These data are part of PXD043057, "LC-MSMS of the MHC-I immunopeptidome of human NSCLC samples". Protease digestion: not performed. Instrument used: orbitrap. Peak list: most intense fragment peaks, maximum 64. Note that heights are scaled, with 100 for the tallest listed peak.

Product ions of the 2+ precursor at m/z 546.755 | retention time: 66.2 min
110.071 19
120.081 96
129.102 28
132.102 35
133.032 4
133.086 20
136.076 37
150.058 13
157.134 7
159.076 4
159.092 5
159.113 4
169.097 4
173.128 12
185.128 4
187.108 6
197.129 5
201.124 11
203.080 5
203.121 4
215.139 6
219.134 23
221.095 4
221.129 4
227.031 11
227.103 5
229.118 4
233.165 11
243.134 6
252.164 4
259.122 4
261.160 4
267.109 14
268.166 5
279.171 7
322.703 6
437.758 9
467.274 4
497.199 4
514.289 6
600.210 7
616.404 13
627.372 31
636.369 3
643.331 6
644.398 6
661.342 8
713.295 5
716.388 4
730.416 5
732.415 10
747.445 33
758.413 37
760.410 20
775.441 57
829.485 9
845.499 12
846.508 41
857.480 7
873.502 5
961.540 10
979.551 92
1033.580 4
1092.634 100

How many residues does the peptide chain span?
9 residues.

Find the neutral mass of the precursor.
First m/z − 1.00728, then × 2: 1091.495 Da.

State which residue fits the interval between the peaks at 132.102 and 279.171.
The two peaks differ by 147.069; this matches phenylalanine (F), residue mass 147.068.

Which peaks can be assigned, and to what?
immonium H at 110.07; immonium F at 120.08; y1 at 132.10; y2-H2O at 261.16; b2 at 267.11; y2 at 279.17; b4 at 497.20; b5 at 600.21; b6 at 713.30

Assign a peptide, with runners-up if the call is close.
1) HETECITFL, confident

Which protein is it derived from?
Oxysterols receptor LXR-beta (NR1H2, P55055), residues 321 to 329.

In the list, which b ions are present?
b2, b4, b5 and b6.

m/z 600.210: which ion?
Ion: b5. m/z: 600.210. Corresponds to the first 5 residues (HETEC), charge 1+.

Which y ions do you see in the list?
y1 and y2.